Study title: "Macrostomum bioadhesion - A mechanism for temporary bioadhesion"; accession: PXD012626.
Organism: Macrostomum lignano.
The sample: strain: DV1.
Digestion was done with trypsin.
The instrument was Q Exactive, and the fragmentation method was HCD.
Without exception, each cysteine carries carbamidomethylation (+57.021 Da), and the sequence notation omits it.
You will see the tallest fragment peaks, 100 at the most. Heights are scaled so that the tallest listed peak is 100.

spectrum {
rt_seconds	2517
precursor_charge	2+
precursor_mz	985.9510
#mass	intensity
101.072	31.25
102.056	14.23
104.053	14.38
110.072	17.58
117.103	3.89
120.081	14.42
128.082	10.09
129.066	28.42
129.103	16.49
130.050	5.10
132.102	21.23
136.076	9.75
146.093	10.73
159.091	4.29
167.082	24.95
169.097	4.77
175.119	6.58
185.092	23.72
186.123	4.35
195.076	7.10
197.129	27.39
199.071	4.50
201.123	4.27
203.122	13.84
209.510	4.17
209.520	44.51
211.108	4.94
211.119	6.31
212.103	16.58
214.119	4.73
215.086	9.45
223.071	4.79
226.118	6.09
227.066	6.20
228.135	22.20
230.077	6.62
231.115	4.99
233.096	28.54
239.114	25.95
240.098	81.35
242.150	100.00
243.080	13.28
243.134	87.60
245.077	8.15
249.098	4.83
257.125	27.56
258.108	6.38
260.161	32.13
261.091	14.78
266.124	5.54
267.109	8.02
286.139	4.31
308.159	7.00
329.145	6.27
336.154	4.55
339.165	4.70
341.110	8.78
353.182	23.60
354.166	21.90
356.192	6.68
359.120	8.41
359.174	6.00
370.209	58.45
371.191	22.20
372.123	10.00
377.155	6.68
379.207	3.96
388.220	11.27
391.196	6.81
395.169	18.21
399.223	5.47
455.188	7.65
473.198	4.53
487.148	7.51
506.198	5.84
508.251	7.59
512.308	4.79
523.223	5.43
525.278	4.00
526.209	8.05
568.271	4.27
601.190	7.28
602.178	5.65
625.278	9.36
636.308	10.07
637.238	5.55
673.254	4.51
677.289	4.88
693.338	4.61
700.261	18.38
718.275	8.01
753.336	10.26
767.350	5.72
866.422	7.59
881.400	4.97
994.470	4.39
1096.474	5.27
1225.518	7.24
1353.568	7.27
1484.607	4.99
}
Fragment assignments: y1 +L 132.102 | y2 +Q 260.161 | y3 +Q 388.220 | b2 +EM 261.091 | b6 718.275 | b9 +LQH 1096.474 | b10 +E 1225.518 | b11 +Q 1353.568 | b11 2+ 677.289 | b12 +M 1484.607 | y2-H2O 242.150 | y2-NH3 243.134 | y3-H2O 370.209 | y3-NH3 371.191 | y8-H2O 994.470 | b2-H2O 243.080 | b3-H2O 372.123 | b4-H2O 487.148 | b5-H2O 601.190 | b5-NH3 602.178 | b6-H2O 700.261 | a1 102.056 | a2 233.096 | int. DNV 329.145 | int. EDN-H2O 341.110 | int. VQQ 356.192 | int. EDN 359.120 | int. QMV 359.174 | int. QHE-H2O 377.155 | int. LQH 379.207 | int. QHE 395.169 | int. LQHE 508.251 | int. QHEQ 523.223 | int. HEQM 526.209 | Q immonium 101.072 | M immonium 104.053 | H immonium 110.072
Putative peptide: EMEDNVLQHEQMVQQL (secure)
Modified residues: none
Bond coverage: 9 of 15
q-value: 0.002
Precursor neutral mass: 1969.887 Da
Specificity: one end was not made by the enzyme